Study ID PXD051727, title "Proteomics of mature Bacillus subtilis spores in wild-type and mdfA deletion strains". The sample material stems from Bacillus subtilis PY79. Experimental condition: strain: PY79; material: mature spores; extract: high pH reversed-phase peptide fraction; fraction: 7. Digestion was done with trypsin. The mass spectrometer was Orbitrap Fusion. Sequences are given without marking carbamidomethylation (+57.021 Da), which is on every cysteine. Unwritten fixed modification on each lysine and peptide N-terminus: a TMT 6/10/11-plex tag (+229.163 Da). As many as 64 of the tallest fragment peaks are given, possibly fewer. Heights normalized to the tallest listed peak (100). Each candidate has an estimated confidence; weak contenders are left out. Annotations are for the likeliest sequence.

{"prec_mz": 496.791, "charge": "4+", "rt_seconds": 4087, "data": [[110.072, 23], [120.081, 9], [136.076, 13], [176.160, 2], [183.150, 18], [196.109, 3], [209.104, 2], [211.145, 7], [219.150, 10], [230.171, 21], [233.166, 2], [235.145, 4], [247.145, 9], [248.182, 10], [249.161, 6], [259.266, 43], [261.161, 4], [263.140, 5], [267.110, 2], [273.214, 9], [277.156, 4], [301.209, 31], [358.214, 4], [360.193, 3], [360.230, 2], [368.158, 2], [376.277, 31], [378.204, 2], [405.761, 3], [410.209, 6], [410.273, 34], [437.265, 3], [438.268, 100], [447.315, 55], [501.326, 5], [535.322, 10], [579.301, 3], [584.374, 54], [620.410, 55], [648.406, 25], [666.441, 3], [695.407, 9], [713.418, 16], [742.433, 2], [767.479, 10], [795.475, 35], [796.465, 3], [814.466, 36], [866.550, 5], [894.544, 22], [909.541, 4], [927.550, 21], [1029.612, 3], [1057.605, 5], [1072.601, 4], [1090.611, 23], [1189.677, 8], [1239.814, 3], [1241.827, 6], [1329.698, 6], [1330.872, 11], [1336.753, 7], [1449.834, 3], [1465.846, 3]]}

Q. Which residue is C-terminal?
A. That is lysine (K).

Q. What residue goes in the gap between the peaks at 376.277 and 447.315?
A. The peaks are 71.038 apart, matching alanine (A) with residue mass 71.037.

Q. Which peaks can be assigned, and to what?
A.
376.28,y1 +K
447.32,y2 +A
584.37,y3 +H
713.42,y4 +E
814.47,y5 +T
927.55,y6 +L
1090.61,y7 +Y
1189.68,y8 +V
1336.75,y9 +F
1449.83,y10 +L
301.21,b1 +A
438.27,b2 +H
535.32,b3 +P
648.41,b4 +L
795.48,b5 +F
894.54,b6 +V
1057.61,b7 +Y
695.41,y4-H2O
909.54,y6-H2O
1072.60,y7-H2O
273.21,a1
410.27,a2
620.41,a4
767.48,a5
866.55,a6
1029.61,a7
183.15,internal-PL-CO
209.10,internal-HA
211.15,internal-PL
219.15,internal-FV-CO
233.17,internal-LF-CO
235.15,internal-VY-CO
247.15,internal-FV
249.16,internal-YL-CO
261.16,internal-LF
263.14,internal-VY
267.11,internal-EH
277.16,internal-YL
358.21,internal-PLF
360.19,internal-YLT-H2O
360.23,internal-LFV
368.16,internal-TEH
378.20,internal-YLT
410.21,internal-FVY
110.07,immonium H
120.08,immonium F
136.08,immonium Y
230.17,tag ion

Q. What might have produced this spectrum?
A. AHPLFVYLTEHAK
How sure: 0.99

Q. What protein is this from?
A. Glutathione peroxidase homolog BsaA (bsaA, P52035), residues 102 to 114.

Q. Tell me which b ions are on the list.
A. b1, b2, b3, b4, b5, b6 and b7.

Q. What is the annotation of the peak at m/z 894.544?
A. The peak at m/z 894.544 is b6: the first 6 residues (AHPLFV), charge 1+.